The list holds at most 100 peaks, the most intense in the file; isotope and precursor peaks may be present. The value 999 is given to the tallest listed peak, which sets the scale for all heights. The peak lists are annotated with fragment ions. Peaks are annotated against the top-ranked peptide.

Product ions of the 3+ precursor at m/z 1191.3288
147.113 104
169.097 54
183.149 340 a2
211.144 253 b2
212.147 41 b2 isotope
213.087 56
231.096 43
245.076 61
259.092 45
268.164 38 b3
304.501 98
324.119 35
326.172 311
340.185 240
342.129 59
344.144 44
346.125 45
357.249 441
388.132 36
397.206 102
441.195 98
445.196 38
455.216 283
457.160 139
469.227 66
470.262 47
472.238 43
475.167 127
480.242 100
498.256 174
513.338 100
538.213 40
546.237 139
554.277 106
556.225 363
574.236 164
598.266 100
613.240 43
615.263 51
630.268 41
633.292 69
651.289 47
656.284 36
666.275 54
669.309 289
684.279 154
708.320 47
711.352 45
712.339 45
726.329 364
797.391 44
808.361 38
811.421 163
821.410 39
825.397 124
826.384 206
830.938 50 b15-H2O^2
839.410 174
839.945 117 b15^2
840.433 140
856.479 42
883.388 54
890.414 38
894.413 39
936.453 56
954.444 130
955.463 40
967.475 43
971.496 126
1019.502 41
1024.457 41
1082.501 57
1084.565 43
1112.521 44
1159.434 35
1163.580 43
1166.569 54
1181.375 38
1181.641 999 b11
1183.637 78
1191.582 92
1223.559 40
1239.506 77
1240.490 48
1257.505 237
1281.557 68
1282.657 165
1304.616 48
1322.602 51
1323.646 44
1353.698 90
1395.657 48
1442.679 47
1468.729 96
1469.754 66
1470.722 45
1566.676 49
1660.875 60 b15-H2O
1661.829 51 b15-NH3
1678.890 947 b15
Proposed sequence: IPGVDPENVFIGRHFIIGLSTVTFTLPLSLYR 60%; else anything else 40%

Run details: Species of origin: Homo sapiens. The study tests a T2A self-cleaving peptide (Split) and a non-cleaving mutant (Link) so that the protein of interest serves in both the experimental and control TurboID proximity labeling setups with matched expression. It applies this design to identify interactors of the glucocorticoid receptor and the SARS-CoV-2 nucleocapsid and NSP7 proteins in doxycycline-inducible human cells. The sample: material: cells; extract: streptavidin pull-down of biotinylated proteins. Protein digestion was performed with trypsin. Run on Q Exactive HF. Charge deconvolution was applied to those fragments whose charge was readable.